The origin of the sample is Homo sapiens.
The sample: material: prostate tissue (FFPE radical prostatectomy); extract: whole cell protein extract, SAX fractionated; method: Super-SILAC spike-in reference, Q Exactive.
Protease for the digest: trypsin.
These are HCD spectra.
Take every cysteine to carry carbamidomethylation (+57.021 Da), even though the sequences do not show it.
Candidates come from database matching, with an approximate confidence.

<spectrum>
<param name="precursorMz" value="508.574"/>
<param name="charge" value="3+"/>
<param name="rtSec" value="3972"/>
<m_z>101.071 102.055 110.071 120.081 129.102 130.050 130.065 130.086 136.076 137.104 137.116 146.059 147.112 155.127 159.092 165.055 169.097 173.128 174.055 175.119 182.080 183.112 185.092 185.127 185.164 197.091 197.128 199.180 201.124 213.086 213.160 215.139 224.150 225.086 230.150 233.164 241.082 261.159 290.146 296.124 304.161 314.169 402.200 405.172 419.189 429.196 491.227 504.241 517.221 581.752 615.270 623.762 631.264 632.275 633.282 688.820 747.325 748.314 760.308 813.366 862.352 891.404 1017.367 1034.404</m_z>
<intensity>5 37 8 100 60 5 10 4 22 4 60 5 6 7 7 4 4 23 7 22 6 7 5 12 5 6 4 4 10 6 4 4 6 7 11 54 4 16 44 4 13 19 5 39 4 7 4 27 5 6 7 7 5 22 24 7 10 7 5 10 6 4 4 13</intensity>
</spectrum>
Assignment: FLTKGDN[Deamidated]NEVDDR
Confidence: low
Other candidates: FLTKGDNN[Deamidated]EVDDR (low)
The peaks do not settle the modification site.
Source protein: Signal peptidase complex catalytic subunit SEC11C (SEC11C, Q9BY50); Species: Homo sapiens; Neutral mass: 1522.700 Da
Fragment assignments, assuming the first: 175.119 y1; 290.146 y2; 405.172 y3; 504.241 y4; 633.282 y5; 747.325 y6; 862.352 y7; 1034.404 y9; 581.752 y10^2; 632.275 y11^2; 688.820 y12^2; 261.159 b2; 615.270 y5-H2O; 1017.367 y9-NH3; 623.762 y11-NH3^2; 233.164 a2; 197.128 internal LT-H2O; 215.139 internal LT; 230.150 internal TK; 402.200 internal TKGD; 102.055 imm(E); 120.081 imm(F)